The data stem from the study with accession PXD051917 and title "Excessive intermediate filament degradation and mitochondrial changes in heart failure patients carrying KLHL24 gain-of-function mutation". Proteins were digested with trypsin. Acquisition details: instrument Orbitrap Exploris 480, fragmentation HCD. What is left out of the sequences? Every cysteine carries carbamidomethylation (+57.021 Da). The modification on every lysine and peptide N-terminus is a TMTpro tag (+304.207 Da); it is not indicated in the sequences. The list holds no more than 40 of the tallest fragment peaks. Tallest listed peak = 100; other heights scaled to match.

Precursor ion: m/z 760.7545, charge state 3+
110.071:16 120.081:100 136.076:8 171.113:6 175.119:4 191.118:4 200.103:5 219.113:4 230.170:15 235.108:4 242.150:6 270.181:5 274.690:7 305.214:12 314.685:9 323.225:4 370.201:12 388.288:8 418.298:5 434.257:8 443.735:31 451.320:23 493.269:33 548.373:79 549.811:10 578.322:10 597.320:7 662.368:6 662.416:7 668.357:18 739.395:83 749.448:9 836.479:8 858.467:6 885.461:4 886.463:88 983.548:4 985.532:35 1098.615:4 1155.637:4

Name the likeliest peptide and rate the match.
1. EYAAFVLGAAFSSNPK: 99%

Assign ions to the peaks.
imm. F	120.081
imm. Y	136.076
int LG	171.113
int AF-28	191.118
int GAA	200.103
int AF	219.113
int YA	235.108
int LGA	242.150
int VLG	270.181
y2^2	274.690
whole tag	305.214
b1	434.257
y1	451.320
y2	548.373
b2	597.320
y3	662.416
b3	668.357
b4	739.395
y4	749.448
y5	836.479
a5	858.467
b5	886.463
y6	983.548
b6	985.532
b7	1098.615
b8	1155.637